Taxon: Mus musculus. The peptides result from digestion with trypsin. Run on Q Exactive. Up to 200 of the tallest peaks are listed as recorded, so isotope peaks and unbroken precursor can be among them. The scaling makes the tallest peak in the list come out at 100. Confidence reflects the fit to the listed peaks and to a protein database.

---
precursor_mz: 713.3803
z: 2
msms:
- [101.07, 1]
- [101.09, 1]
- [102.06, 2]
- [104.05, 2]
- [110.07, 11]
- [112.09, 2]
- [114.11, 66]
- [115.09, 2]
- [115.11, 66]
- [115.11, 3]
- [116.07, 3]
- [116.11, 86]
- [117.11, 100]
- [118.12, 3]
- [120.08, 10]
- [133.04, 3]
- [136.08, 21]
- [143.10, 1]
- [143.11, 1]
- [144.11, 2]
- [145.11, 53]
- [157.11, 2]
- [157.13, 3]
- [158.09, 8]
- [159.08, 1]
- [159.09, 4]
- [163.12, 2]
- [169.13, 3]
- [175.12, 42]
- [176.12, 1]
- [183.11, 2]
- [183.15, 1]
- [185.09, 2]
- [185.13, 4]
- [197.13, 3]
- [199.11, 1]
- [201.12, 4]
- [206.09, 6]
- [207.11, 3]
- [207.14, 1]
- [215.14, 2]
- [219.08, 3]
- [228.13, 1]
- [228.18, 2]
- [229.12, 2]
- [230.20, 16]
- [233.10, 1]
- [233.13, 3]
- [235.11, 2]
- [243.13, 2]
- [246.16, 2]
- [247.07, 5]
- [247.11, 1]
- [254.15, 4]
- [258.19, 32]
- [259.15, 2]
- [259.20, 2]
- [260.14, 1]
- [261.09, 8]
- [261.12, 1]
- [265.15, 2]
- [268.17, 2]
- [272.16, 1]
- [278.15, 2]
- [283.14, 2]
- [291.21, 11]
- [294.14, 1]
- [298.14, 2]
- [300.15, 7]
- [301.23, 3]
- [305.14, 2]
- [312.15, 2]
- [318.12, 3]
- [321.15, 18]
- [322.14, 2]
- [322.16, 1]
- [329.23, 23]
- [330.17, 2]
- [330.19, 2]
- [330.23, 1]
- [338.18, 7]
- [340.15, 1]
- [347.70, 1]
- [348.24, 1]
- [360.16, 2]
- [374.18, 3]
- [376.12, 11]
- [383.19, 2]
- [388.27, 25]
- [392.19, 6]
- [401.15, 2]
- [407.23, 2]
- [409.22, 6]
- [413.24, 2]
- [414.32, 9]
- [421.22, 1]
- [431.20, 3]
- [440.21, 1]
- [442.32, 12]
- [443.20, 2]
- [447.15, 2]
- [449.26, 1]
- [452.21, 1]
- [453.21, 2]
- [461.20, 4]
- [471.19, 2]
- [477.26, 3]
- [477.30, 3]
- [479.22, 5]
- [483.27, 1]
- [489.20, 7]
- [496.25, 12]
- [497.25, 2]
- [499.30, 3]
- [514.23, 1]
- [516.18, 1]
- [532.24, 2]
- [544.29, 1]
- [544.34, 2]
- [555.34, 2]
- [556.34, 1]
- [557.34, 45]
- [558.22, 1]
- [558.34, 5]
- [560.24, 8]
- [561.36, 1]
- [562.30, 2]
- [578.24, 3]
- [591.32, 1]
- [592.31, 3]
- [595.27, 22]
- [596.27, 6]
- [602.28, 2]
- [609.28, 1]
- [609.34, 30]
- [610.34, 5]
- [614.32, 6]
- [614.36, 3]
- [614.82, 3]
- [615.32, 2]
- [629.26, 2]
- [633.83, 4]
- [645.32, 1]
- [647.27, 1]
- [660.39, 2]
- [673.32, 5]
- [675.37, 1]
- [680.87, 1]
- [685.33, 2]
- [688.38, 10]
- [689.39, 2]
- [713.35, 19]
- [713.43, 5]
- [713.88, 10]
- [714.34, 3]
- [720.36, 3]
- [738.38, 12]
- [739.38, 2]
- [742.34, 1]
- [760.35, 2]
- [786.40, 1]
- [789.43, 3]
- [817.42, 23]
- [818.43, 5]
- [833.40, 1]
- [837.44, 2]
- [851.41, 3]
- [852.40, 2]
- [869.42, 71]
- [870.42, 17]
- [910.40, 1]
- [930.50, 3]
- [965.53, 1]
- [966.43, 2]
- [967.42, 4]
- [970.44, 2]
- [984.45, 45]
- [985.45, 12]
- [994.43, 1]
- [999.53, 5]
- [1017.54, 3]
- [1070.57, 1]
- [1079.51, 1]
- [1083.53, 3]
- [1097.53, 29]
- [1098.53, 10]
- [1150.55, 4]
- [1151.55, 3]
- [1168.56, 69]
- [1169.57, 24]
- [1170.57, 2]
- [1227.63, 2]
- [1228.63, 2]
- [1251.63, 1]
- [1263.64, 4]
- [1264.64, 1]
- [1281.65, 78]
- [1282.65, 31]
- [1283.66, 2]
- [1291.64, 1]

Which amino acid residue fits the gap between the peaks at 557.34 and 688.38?
Subtraction gives 131.04, which matches the residue mass of methionine (M) (131.04).

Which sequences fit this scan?
(+144.10)-LALDMEISAYR
Estimated probability: 0.99

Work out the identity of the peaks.
102.06	imm(E)
104.05	imm(M)
112.09	imm(R-NH3)
114.11	reporter ion
115.11	reporter ion
115.11	reporter ion
116.11	reporter ion
117.11	reporter ion
118.12	reporter ion iso1
136.08	imm(Y)
145.11	cleaved tag
157.11	y1-H2O
157.13	internal-AL-CO
158.09	y1-NH3
159.08	internal-SA
175.12	y1
176.12	y1 iso1
183.11	internal-IS-H2O
185.13	internal-AL
201.12	internal-IS
207.11	internal-AY-CO
215.14	internal-EI-CO
219.08	internal-DM-CO
229.12	internal-LD
230.20	a1
233.10	internal-ME-CO
235.11	internal-AY
243.13	internal-EI
247.07	internal-DM
254.15	internal-ISA-H2O
258.19	b1
259.20	b1 iso1
261.09	internal-ME
272.16	internal-ISA
300.15	internal-ALD
301.23	a2
312.15	internal-EIS-H2O
321.15	y2-NH3
322.14	internal-SAY
322.16	y2-NH3 iso1
329.23	b2
330.17	internal-EIS
330.23	b2 iso1
338.18	y2
360.16	internal-LDM
374.18	internal-MEI
376.12	internal-DME
392.19	y3-NH3
409.22	y3
414.32	a3
431.20	internal-ALDM
442.32	b3
461.20	internal-MEIS
479.22	y4-NH3
489.20	internal-LDME
496.25	y4
497.25	y4 iso1
557.34	b4
558.34	b4 iso1
591.32	y5-H2O
592.31	y5-NH3
609.34	y5
610.34	y5 iso1
660.39	a5
688.38	b5
689.39	b5 iso1
720.36	y6-H2O
738.38	y6
739.38	y6 iso1
789.43	a6
817.42	b6
818.43	b6 iso1
851.41	y7-H2O
852.40	y7-NH3
869.42	y7
870.42	y7 iso1
930.50	b7
966.43	y8-H2O
967.42	y8-NH3
984.45	y8
985.45	y8 iso1
999.53	b8-H2O
1017.54	b8
1070.57	b9-H2O
1079.51	y9-H2O
1097.53	y9
1098.53	y9 iso1
1150.55	y10-H2O
1151.55	y10-H2O iso1
1168.56	y10
1169.57	y10 iso1
1170.57	y10 iso2
1251.63	b10

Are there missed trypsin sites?
Zero.